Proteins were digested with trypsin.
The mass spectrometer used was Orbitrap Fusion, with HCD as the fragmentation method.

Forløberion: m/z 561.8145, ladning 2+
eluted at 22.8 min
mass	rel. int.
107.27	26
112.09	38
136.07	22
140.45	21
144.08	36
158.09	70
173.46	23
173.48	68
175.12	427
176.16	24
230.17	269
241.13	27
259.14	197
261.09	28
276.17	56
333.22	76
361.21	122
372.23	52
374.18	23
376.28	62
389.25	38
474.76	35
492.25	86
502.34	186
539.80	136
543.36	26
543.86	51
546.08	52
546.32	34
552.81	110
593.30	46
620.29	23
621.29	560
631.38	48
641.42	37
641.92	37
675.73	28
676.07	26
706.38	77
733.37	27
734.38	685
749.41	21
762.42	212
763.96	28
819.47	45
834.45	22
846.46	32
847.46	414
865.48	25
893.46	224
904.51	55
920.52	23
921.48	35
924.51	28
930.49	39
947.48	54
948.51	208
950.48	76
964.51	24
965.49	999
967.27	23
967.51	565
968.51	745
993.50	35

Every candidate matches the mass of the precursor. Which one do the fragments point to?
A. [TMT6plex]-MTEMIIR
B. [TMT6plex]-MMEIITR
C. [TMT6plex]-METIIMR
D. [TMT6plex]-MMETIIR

Chosen: B ([TMT6plex]-MMEIITR). Ion matches (b and y): 4 for A, 12 for B, 4 for C and 8 for D.

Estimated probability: 0.99
Ions assigned:
imm(R-NH3): 112.09
y1-NH3: 158.09
y1: 175.12
cleaved tag: 230.17
y2-NH3: 259.14
int. ME: 261.09
y2: 276.17
a1: 333.22
b1: 361.21
y3-NH3: 372.23
int. MEI: 374.18
y3: 389.25
b2: 492.25
y4: 502.34
parent-H2O++: 552.81
a3: 593.30
b3: 621.29
y5: 631.38
a4: 706.38
b4: 734.38
y6: 762.42
a5: 819.47
b5: 847.46
a6: 920.52
b6: 948.51